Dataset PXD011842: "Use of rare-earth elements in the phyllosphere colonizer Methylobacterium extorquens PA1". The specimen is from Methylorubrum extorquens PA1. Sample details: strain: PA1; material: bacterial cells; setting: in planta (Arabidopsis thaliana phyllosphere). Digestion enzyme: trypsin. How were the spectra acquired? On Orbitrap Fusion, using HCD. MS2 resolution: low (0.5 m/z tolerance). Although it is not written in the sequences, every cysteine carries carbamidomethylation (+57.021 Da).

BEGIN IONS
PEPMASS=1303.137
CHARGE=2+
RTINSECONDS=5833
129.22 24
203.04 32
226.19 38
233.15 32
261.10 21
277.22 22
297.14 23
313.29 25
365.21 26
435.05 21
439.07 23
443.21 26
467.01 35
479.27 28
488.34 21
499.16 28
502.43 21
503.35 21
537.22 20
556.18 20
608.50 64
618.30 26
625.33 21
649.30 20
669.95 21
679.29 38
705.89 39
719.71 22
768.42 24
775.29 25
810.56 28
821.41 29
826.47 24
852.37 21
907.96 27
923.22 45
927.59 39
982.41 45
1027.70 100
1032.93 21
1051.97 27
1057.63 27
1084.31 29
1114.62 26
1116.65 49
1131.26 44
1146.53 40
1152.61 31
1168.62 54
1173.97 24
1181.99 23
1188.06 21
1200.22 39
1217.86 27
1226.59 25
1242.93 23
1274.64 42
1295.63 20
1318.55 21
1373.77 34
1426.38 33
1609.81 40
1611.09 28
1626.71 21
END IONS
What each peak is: y14 at 1609.81, b2 at 203.04, y20^2 at 1152.61, y7 at 821.41, y3 at 365.21, a7 at 768.42, b12 at 1318.55, b6 at 649.30
Ranking:
1) AMVSPYFEAPPQVEHTELTLQAF	strong
Elemental formula: C120H177N27O36S
Monoisotopic mass: 2604.2570 Da